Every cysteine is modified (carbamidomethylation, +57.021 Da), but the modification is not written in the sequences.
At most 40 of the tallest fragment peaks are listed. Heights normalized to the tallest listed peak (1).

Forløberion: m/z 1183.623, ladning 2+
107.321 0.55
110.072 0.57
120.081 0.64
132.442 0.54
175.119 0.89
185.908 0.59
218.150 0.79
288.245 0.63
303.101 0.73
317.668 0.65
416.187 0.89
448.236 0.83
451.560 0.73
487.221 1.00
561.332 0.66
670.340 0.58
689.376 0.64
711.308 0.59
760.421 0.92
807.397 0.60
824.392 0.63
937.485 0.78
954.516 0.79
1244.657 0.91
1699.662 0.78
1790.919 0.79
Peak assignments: y2 = 218.150 | y4 = 448.236 | y5 = 561.332 | y6 = 689.376 | y7 = 760.421 | b2 = 303.101 | b3 = 416.187 | b4 = 487.221 | b6 = 711.308 | b7 = 824.392 | b8 = 937.485 | imm H = 110.072
Match: [Acetyl]-MELAHSLLLNEEALAQITEAK
How sure: 99%
Other contenders: none
Elemental formula: C103H172N26O35S; Monoisotopic mass: 2365.2199 Da; Matched intensity: 48%; Protein: HEAT repeat-containing protein 5B (HEATR5B, Q9P2D3); Taxon: Homo sapiens

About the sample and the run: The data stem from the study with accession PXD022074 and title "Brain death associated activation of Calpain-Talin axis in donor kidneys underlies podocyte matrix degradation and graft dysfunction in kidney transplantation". The sample was sourced from Homo sapiens. The sample: run type: fraction series; material: kidney cortex biopsy, pooled; fraction: gel slice 04. Proteolytic enzyme: trypsin. Instrument for these spectra: Q Exactive HF.